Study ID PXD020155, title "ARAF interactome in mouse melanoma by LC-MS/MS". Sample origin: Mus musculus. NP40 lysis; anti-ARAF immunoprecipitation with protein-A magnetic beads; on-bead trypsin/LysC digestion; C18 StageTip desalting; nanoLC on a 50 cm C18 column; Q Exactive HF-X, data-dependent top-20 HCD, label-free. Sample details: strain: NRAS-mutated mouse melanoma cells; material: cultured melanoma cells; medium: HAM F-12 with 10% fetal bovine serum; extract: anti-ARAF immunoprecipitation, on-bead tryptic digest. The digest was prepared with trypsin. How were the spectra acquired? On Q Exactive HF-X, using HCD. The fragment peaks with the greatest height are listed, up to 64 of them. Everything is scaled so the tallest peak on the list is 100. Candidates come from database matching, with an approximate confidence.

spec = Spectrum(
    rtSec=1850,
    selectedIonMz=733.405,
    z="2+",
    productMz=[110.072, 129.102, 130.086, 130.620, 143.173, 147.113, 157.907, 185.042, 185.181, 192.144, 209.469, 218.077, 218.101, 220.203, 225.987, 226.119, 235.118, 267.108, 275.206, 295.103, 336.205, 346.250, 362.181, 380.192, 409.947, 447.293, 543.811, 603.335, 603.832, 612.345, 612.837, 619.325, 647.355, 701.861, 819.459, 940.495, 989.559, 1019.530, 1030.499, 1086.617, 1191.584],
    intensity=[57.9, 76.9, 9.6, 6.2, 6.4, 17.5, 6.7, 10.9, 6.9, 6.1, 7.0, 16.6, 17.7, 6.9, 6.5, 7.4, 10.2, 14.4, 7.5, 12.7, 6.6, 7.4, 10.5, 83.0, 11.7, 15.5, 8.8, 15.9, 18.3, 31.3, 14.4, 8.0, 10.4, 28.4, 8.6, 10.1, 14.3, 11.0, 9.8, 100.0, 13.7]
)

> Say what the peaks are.
y1 at 147.113, y2 at 275.206, y3 at 346.250, y4 at 447.293, y8 at 819.459, y10 at 989.559, y11 at 1086.617, y11 2+ at 543.811, y12 2+ at 612.345, b3 at 380.192, b6 at 647.355, b10 at 1019.530, b12 at 1191.584, y1-H2O at 129.102, y1-NH3 at 130.086, y12-H2O 2+ at 603.335, y12-NH3 2+ at 603.832, b3-H2O at 362.181, HP internal at 235.118, EH internal at 267.108, H immonium at 110.072

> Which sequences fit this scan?
IEHPGLSIGDTAKK (prob. 99%)

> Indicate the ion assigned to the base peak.
m/z 1086.617 is assigned as y11, that is, the last 11 residues (PGLSIGDTAKK), charge 1+.

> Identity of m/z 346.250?
m/z 346.250 = y3; the last 3 residues (AKK), charge 1+.

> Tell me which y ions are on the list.
y1, y2, y3, y4, y8, y10, y11 and y12.

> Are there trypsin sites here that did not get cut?
1 left uncut: after K13.